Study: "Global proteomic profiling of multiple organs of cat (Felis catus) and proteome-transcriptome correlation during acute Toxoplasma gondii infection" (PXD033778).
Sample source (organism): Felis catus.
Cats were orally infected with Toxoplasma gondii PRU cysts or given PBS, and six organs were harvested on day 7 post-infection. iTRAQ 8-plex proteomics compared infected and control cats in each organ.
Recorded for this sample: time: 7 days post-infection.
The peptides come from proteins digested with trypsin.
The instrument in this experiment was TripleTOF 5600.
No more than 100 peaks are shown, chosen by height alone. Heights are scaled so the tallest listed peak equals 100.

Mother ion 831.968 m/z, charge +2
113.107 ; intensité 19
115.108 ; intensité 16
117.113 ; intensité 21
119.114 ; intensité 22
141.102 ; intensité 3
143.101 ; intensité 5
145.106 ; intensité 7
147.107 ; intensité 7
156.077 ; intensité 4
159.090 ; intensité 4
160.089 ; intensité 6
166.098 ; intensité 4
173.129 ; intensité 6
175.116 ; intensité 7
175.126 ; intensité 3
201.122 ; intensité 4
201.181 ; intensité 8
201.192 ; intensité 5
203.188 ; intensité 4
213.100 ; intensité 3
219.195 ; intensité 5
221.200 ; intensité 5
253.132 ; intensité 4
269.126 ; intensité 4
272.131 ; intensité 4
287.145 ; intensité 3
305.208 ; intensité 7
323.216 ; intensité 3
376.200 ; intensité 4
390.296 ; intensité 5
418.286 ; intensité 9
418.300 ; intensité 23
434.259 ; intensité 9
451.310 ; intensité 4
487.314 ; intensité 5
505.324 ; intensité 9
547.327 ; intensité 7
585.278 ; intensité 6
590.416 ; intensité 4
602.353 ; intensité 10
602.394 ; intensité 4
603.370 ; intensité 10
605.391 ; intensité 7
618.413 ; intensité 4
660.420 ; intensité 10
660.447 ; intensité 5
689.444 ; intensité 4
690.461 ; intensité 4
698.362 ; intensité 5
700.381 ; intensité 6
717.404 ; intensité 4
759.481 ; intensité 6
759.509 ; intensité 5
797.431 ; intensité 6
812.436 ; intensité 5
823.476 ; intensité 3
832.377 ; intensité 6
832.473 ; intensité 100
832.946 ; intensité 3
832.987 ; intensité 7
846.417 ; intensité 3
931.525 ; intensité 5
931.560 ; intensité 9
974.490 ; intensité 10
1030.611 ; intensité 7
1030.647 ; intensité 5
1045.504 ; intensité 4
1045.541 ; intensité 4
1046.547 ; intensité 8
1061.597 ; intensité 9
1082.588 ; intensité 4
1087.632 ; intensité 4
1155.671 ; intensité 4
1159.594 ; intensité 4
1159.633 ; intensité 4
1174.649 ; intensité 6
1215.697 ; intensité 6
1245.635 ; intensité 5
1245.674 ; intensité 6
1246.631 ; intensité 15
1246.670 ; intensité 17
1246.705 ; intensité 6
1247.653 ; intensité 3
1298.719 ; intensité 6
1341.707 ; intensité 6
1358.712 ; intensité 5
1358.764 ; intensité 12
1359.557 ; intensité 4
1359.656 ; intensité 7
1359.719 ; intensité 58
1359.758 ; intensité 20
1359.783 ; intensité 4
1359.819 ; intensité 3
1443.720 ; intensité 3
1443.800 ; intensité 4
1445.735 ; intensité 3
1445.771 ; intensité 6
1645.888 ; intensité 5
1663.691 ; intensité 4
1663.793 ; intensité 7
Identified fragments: 175.116 -> y1 +R, 376.200 -> y3 +SN, 602.353 -> y5 +LI, 846.417 -> y7 +ED, 974.490 -> y8 +Q, 1045.541 -> y9 +A, 1245.635 -> y11 +SL, 418.300 -> b1 +[iTRAQ8plex]-L, 505.324 -> b2 +S, 618.413 -> b3 +L, 689.444 -> b4 +A, 1061.597 -> b7 +QED, 1174.649 -> b8 +L, 272.131 -> y2-NH3, 487.314 -> b2-H2O, 390.296 -> a1, 590.416 -> a3, 305.208 -> whole tag, 113.107 -> reporter ion, 115.108 -> reporter ion, 117.113 -> reporter ion, 119.114 -> reporter ion
Proposed peptide: [iTRAQ8plex]-LSLAQEDLISNR
Probability correct: 0.99
Not ruled out: none
Calculated mass: 1661.9255 Da
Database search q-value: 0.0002
Protein's organism: Felis catus
Order taken from the database: E6-D7, S10-N11